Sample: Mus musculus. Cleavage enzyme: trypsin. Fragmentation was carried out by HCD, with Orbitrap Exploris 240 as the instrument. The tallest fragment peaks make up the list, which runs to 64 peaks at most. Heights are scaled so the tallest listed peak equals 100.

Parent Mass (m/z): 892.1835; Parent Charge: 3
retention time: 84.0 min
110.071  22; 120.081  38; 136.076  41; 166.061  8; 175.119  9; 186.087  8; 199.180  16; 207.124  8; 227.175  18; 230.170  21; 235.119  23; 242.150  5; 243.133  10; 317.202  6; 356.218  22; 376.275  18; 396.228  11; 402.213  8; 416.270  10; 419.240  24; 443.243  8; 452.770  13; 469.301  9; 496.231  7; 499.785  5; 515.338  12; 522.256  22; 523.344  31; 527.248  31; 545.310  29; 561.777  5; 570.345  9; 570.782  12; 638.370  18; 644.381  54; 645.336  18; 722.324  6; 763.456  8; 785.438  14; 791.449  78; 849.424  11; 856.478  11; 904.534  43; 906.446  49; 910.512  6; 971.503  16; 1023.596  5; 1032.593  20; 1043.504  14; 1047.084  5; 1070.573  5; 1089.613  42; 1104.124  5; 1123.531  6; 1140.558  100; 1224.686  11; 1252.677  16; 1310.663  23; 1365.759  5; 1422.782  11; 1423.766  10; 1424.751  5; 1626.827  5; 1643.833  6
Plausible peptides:
1) ILELLTVTRPNAVALVDAFDFK(tmt)	near certain, 99%
Elemental formula: C122[13C]4H205N28[15N]O34
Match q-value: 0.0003
Observed mass: 2673.529 Da
Order taken from the database: T6-L15
Identified fragments: [(376.28, "y1"), (523.34, "y2"), (638.37, "y3"), (785.44, "y4"), (856.48, "y5"), (971.50, "y6"), (1070.57, "y7"), (1047.08, "y17^2+"), (1224.69, "y20^2+"), (227.18, "b2"), (356.22, "b3"), (469.30, "b4"), (199.18, "a2"), (242.15, "internal AVA"), (120.08, "immonium F"), (230.17, "intact tag")]